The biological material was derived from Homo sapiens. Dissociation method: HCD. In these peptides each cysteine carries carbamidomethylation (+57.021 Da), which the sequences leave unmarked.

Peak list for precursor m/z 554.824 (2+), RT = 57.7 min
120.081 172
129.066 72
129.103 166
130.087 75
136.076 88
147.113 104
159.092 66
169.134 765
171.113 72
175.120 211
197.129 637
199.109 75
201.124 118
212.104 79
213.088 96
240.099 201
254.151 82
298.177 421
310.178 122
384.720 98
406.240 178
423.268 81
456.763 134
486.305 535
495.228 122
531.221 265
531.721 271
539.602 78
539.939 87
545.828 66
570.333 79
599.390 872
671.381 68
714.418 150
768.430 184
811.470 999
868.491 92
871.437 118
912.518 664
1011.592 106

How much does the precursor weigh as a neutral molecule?
1107.633 Da [(m/z − 1.00728) × 2].

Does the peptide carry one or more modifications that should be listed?
None to report.

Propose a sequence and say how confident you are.
PVTPDLPTLR
Estimated probability: 99%

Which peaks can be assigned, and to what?
m/z 169.134: a(2)
m/z 171.113: internal TP-CO
m/z 175.120: y(1)
m/z 197.129: b(2)
m/z 199.109: internal TP
m/z 201.124: internal VT
m/z 213.088: internal PD
m/z 298.177: b(3)
m/z 406.240: y(7)++
m/z 456.763: y(8)++
m/z 486.305: y(4)
m/z 599.390: y(5)
m/z 714.418: y(6)
m/z 811.470: y(7)
m/z 912.518: y(8)
m/z 1011.592: y(9)

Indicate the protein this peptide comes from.
Probable methyltransferase-like protein 25 (METTL25, Q8N6Q8), residues 8 to 17.

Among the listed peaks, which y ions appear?
y1, y4, y5, y6, y7, y8 and y9.

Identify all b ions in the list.
b2 and b3.